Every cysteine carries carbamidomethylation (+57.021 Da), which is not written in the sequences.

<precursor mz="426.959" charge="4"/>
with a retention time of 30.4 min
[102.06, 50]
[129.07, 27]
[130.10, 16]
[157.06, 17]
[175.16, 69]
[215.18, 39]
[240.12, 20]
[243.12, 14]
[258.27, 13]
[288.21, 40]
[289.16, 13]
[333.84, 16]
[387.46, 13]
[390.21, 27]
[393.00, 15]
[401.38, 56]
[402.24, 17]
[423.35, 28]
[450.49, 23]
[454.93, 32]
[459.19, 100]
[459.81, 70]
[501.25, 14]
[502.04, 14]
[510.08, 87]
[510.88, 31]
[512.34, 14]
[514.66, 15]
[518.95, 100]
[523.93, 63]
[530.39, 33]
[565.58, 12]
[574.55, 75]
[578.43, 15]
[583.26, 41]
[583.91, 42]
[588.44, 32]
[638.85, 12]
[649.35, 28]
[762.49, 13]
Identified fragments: y1 (175.16), y2 (288.21), y3 (401.38), y4 (530.39), b9++ (523.93), b10++ (588.44), y4-H2O (512.34), b8-H2O++ (450.49), a1 (129.07), b8++ or y11+++ (459.19), y3 iso1 (402.24)
Best hit: RSSGREEDEEELLR (0.90)
PTMs: none; Cleavages seen: 5 of 13; Source protein: Actin-binding LIM protein 1 (Ablim1, Q8K4G5); Location: 669-682; Organism: Mus musculus

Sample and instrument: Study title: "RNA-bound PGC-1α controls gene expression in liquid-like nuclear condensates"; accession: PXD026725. Taxon: Mus musculus. Enzyme: trypsin. Expect fragment mass errors of up to 0.5 m/z.